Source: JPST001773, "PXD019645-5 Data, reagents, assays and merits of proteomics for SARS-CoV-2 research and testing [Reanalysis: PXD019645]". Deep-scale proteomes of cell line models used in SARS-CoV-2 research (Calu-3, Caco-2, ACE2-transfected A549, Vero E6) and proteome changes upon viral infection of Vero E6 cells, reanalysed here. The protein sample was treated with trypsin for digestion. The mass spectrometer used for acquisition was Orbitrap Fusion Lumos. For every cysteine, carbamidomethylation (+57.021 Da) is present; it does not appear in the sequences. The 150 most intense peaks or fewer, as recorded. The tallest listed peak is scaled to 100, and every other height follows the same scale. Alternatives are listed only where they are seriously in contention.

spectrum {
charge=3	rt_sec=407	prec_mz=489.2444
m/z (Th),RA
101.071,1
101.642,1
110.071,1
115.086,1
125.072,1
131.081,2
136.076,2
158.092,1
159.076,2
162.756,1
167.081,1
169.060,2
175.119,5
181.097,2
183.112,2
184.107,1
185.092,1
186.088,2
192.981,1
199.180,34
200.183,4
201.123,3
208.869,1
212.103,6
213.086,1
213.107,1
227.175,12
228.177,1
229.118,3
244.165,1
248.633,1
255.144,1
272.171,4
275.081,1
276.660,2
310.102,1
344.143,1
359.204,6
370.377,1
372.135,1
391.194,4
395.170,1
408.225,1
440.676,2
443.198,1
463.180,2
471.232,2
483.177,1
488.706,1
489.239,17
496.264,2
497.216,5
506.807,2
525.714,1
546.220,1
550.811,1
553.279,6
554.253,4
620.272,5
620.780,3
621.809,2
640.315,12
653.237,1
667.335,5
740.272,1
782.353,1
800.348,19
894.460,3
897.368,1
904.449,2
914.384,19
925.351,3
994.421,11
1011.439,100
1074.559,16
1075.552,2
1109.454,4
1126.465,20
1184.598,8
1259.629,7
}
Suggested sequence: LLIDPNCSGHSPR
Probability: 0.99
Modifications: only the fixed ones
Chemical formula: C61H100N20O20S
Error: -2.0 ppm
Explained intensity: 71%
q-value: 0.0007
Measured neutral mass: 1464.711 Da
Peak identities: 110.071 = immonium H; 158.092 = y1-NH3; 167.081 = internal-SP-H2O; 175.119 = y1; 184.107 = internal-PN-CO; 185.092 = internal-SP; 199.180 = a2; 200.183 = a2 isotope; 201.123 = internal-ID-CO; 212.103 = internal-PN; 213.086 = internal-DP; 213.107 = internal-PN isotope; 227.175 = b2; 228.177 = b2 isotope; 229.118 = internal-ID; 248.633 = y4(2+); 255.144 = y2-NH3; 272.171 = y2; 275.081 = internal-NC; 359.204 = y3; 372.135 = internal-PNC; 496.264 = y4; 497.216 = y9-H2O(2+); 553.279 = y5; 620.272 = y11(2+); 640.315 = y6; 800.348 = y7; 897.368 = y8-NH3; 914.384 = y8; 994.421 = y9-NH3; 1011.439 = y9; 1109.454 = y10-NH3; 1126.465 = y10